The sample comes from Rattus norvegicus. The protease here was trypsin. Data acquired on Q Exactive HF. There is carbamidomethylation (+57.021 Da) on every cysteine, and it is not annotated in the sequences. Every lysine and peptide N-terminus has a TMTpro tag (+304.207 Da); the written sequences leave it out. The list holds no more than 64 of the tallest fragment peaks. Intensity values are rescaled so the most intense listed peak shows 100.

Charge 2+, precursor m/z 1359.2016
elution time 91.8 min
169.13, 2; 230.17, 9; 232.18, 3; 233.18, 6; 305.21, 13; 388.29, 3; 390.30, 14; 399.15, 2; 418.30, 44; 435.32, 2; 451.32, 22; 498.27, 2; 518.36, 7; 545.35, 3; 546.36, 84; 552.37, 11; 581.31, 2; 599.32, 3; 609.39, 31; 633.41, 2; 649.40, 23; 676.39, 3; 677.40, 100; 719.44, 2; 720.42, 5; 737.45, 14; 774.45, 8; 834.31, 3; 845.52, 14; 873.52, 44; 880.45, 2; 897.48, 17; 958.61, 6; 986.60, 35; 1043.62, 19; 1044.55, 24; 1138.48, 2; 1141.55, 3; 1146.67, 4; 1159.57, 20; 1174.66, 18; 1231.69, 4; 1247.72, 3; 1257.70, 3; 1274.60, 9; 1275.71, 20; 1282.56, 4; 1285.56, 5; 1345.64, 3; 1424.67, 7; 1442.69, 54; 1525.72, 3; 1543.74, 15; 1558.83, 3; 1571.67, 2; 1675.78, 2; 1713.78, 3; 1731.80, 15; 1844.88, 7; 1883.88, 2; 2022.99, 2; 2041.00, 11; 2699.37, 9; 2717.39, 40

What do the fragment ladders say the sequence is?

The precursor at m/z 1359.2016, charge 2+, has a neutral mass of 2716.389 Da.

y ions: C-terminus first, starting mass water plus a proton (19.018):
y1 451.32: +432.30 = K(+304.21)
y2 552.37: +101.05 = T
y3 609.39: +57.02 = G
y4 737.45: +128.06 = Q
y5 897.48: +160.03 = C(+57.02)
y6 1044.55: +147.07 = F
y7 1159.57: +115.02 = D
y8 1274.60: +115.03 = D
y9 1345.64: +71.04 = A
y10 1442.69: +97.05 = P
y11 1543.74: +101.05 = T
y13 1731.80: +188.06 = tentatively G + M, or S + T, order unknown
y14 1844.88: +113.08 = L/I
y16 2041.00: +196.12 = tentatively P + V, order unknown
Spacing between the final y ion and MH+: 676.40 = residues left unassigned

b series, N-terminal residue first, counted from a proton (1.007):
b1 418.30: +417.29 = L/I with the terminal +304.21
b2 546.36: +128.06 = Q
b3 677.40: +131.04 = M
b4 774.45: +97.05 = P
b5 873.52: +99.07 = V
b6 986.60: +113.08 = L/I
b7 1043.62: +57.02 = G
b8 1174.66: +131.04 = M
b9 1275.71: +101.05 = T
b 1558.83: +283.12 = tentatively P + W, order unknown

Spectrum assigned to LQMPVLGMTPADDFCQGTK (calc. 2716.388 Da). Telling L from I takes more than these masses.

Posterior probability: 0.99
Fragment annotation:
* 305.21 = whole tag
* 390.30 = a1
* 399.15 = internal PADD
* 418.30 = b1
* 451.32 = y1
* 498.27 = internal PVLGM
* 518.36 = a2
* 546.36 = b2
* 552.37 = y2
* 599.32 = internal PVLGMT
* 609.39 = y3
* 649.40 = a3
* 677.40 = b3
* 719.44 = y4-H2O
* 720.42 = y4-NH3
* 737.45 = y4
* 774.45 = b4
* 845.52 = a5
* 873.52 = b5
* 880.45 = y5-NH3
* 897.48 = y5
* 958.61 = a6
* 986.60 = b6
* 1043.62 = b7
* 1044.55 = y6
* 1141.55 = y7-H2O
* 1146.67 = a8
* 1159.57 = y7
* 1174.66 = b8
* 1247.72 = a9
* 1257.70 = b9-H2O
* 1274.60 = y8
* 1275.71 = b9
* 1345.64 = y9
* 1424.67 = y10-H2O
* 1442.69 = y10
* 1525.72 = y11-H2O
* 1543.74 = y11
* 1558.83 = b12
* 1713.78 = y13-H2O
* 1731.80 = y13
* 1844.88 = y14
* 2022.99 = y16-H2O
* 2041.00 = y16
* 2717.39 = parent